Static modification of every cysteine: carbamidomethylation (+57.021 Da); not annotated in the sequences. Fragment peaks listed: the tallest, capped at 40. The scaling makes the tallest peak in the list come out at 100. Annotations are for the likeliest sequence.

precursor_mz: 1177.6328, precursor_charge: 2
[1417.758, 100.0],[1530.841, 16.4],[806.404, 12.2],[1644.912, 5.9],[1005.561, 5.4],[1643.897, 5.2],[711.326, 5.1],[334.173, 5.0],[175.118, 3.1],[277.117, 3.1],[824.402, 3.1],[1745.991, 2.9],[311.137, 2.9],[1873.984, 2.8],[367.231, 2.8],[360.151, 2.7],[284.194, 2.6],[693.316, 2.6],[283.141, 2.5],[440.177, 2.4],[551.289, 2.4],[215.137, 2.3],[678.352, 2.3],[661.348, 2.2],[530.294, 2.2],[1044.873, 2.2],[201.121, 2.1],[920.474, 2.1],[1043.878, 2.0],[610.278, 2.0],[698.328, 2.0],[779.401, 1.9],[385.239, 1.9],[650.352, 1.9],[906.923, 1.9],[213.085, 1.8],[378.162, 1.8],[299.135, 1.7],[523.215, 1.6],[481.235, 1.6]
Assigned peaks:
y13	1417.758
y14	1530.841
b7-H2O	806.404
y15 isotope	1644.912
y9	1005.561
y15	1643.897
b6	711.326
b3	334.173
y1	175.118
internal FE	277.117
b7	824.402
internal YF	311.137
y17	1873.984
internal FET-H2O	360.151
b6-H2O	693.316
internal YF-CO	283.141
internal YFE	440.177
y5	551.289
internal TL	215.137
internal VT	201.121
b5	610.278
y7	779.401
y6	650.352
internal FET	378.162
b4	481.235
Peptide: GIYFETLIPVTDLIEVTFAGR - confident, 99%
Calculated monoisotopic mass: 2353.2569 Da
Error: -2.5 ppm
Share of listed intensity explained: 86%
Cleavages seen: 11 of 20
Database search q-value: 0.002
Measured neutral mass: 2353.251 Da
Residues whose order the peaks leave open: G1-Y3, P9-D12, T17-G20

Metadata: Enzyme used for proteolysis: trypsin. Instrument used: Q Exactive.